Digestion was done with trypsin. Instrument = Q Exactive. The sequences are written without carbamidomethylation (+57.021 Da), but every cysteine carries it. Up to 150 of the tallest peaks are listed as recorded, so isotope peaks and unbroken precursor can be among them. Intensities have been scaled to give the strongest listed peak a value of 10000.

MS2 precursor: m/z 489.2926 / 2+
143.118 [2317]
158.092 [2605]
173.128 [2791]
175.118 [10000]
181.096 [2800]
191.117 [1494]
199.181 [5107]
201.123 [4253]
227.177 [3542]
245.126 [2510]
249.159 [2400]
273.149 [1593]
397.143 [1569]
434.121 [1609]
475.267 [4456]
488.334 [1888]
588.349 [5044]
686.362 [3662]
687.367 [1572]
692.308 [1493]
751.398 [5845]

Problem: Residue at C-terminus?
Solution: Arginine (R)

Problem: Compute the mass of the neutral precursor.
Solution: 976.571 Da. Working: subtract the proton mass 1.00728 from the m/z, then multiply by 2.

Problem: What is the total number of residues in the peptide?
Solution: The peptide has 9 residues.

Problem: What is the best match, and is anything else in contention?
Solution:
* LLYLASAAR, firm, 98%

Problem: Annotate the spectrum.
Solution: y1 175.118, y5 475.267, y6 588.349, y7 751.398, b2 227.177, y1-NH3 158.092, a2 199.181

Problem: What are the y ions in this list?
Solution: y1, y5, y6 and y7.

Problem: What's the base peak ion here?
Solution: m/z 175.118, ion y1, the last residue (R), charge 1+.

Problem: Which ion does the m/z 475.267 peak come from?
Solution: The ion at m/z 475.267 is y5, corresponding to the last 5 residues (ASAAR), charge 1+.